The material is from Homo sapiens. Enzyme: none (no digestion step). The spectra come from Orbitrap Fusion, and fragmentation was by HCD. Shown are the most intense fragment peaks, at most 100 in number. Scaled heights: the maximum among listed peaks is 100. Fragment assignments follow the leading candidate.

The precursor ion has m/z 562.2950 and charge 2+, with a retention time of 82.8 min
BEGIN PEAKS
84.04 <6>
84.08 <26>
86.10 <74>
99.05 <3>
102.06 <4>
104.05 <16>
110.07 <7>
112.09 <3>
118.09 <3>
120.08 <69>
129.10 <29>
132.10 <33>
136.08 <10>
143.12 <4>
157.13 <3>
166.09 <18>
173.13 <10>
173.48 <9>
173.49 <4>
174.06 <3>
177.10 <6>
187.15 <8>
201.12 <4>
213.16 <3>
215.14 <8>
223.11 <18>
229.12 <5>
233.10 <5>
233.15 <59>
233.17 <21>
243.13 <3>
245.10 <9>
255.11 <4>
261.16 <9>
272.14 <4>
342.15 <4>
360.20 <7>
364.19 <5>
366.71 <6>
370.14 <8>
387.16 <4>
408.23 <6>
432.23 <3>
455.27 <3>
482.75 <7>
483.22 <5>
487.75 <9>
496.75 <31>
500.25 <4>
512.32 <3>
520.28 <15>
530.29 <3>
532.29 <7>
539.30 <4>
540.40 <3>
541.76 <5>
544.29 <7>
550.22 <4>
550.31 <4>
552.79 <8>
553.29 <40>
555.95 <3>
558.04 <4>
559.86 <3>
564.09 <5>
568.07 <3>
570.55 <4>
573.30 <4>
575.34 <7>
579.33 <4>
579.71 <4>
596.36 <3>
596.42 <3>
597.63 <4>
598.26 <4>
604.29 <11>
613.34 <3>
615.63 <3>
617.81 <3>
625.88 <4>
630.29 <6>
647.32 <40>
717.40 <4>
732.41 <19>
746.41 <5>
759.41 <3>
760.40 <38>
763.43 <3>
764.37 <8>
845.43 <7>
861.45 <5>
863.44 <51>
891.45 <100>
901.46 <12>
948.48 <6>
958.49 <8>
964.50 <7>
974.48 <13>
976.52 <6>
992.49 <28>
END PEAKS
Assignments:
ion	m/z
y1	132.10
y2	233.15
y3	364.19
y8	976.52
b2	261.16
b4	532.29
b5	647.32
b6	760.40
b7	891.45
b8	992.49
b8^2	496.75
y2-18	215.14
y7-18	845.43
b5-17	630.29
b8-18	974.48
b8-18^2	487.75
a2	233.17
a6	732.41
a8	964.50
parent-18^2	553.29
internal LD-28	201.12
internal LD	229.12
internal MT	233.10
internal DR	272.14
internal DRD	387.16
internal LDRD	500.25
immonium L/I	86.10
immonium M	104.05
immonium R-17	112.09
immonium F	120.08
Best match: FLDRDLMTL [firm, 99%]
Modifications: none | Formula: C50H82N12O15S | Monoisotopic mass: 1122.5743 Da | Intensity explained: 58% | Backbone bonds with an ion: 7 of 8 | From protein: Ferrochelatase, mitochondrial (FECH, P22830) | Taxon: Homo sapiens | Neutral mass: 1122.575 Da